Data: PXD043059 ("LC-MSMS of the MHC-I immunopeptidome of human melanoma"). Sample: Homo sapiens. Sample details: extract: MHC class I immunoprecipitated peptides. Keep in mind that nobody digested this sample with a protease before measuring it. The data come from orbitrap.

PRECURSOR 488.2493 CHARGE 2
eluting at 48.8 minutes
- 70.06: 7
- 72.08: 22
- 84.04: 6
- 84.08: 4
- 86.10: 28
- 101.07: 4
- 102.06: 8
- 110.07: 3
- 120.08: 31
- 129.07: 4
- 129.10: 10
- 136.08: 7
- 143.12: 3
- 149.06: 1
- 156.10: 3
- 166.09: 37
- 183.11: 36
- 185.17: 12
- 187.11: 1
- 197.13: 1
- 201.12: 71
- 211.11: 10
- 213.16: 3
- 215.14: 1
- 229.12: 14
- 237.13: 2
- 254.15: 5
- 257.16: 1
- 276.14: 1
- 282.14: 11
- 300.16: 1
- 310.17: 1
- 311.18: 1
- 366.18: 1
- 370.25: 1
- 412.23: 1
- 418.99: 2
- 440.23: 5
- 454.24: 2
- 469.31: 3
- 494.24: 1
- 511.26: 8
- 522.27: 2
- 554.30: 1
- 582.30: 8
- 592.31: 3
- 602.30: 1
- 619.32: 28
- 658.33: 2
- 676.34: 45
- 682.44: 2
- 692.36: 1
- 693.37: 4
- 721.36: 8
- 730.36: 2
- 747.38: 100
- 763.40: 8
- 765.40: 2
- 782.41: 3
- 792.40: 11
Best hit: EVAGPREAF (prob. 0.99)
Mods: none
Theoretical neutral mass: 974.4821 Da
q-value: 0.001
Source protein: Zinc finger and SCAN domain-containing protein 29 (ZSCAN29, Q8IWY8)
Location: 28-36
Protein's organism: Homo sapiens
Observed mass: 974.484 Da
Annotation:
- 70.06: 7 (imm P)
- 72.08: 22 (imm V)
- 84.04: 6 (imm E-H2O)
- 84.08: 4 (?)
- 86.10: 28 (?)
- 101.07: 4 (int(AG-CO))
- 102.06: 8 (a1)
- 110.07: 3 (?)
- 120.08: 31 (imm F)
- 129.07: 4 (int(AG))
- 129.10: 10 (?)
- 136.08: 7 (?)
- 143.12: 3 (?)
- 149.06: 1 (?)
- 156.10: 3 (?)
- 166.09: 37 (y1)
- 183.11: 36 (?)
- 185.17: 12 (?)
- 187.11: 1 (?)
- 197.13: 1 (?)
- 201.12: 71 (a2)
- 211.11: 10 (b2-H2O)
- 213.16: 3 (?)
- 215.14: 1 (?)
- 229.12: 14 (b2)
- 237.13: 2 (y2)
- 254.15: 5 (?)
- 257.16: 1 (?)
- 276.14: 1 (?)
- 282.14: 11 (b3-H2O)
- 300.16: 1 (b3)
- 310.17: 1 (y5++)
- 311.18: 1 (int(GPR))
- 366.18: 1 (?)
- 370.25: 1 (?)
- 412.23: 1 (?)
- 418.99: 2 (?)
- 440.23: 5 (int(GPRE))
- 454.24: 2 (int(PREA))
- 469.31: 3 (?)
- 494.24: 1 (?)
- 511.26: 8 (?)
- 522.27: 2 (y4)
- 554.30: 1 (?)
- 582.30: 8 (?)
- 592.31: 3 (?)
- 602.30: 1 (y5-NH3)
- 619.32: 28 (y5)
- 658.33: 2 (y6-H2O)
- 676.34: 45 (y6)
- 682.44: 2 (?)
- 692.36: 1 (?)
- 693.37: 4 (?)
- 721.36: 8 (b7-H2O)
- 730.36: 2 (y7-NH3)
- 747.38: 100 (y7)
- 763.40: 8 (?)
- 765.40: 2 (?)
- 782.41: 3 (?)
- 792.40: 11 (b8-H2O)